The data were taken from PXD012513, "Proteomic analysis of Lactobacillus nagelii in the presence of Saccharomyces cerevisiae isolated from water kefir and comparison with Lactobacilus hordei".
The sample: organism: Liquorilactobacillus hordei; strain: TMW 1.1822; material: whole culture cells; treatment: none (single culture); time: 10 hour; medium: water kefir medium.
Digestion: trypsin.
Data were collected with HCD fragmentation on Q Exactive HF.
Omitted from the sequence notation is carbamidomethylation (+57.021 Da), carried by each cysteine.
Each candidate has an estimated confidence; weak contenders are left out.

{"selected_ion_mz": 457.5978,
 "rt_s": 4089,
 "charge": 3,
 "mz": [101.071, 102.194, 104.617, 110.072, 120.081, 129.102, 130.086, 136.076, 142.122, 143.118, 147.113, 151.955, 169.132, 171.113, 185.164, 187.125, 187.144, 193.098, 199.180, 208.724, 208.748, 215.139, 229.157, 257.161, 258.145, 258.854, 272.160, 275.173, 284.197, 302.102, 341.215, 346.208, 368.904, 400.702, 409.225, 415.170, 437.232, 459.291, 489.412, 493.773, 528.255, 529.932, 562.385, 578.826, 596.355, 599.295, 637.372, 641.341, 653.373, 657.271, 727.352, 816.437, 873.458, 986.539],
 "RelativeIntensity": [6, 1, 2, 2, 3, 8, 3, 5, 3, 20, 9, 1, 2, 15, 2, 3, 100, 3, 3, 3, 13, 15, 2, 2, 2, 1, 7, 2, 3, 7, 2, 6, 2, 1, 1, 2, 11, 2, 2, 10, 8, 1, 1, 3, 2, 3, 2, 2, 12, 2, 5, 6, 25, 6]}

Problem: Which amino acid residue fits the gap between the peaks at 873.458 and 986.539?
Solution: Spacing 113.081 -> leucine or isoleucine (L/I), residue mass 113.084.

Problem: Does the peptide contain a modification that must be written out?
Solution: The answer is no.

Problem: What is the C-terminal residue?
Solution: The residue is lysine (K).

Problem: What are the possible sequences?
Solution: TLGLIGYGHIAQK
ID confidence: 99%
Not ruled out: none

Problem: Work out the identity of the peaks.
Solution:
187.14 a2
873.46 y8
143.12 int(LG-CO)
215.14 b2
171.11 int(LG)
653.37 y6
437.23 y8++
493.77 y9++
147.11 y1
129.10 y1-H2O
272.16 b3
986.54 y9
101.07 immonium Q
346.21 y3
816.44 y7
136.08 immonium Y
284.20 int(LGL)
130.09 y1-NH3
578.83 y11++
596.36 y5
258.15 y2-NH3
459.29 y4
341.22 int(GLIG)
415.17 int(GYGH)
257.16 y2-H2O
275.17 y2
110.07 immonium H

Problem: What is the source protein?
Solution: Hydroxyacid dehydrogenase (BSQ49_11500, A0A3Q8CEN8, Liquorilactobacillus hordei), residues 151 to 163.

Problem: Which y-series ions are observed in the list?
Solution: y1, y2, y3, y4, y5, y6, y7, y8, y9 and y11.

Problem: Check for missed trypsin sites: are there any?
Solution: No.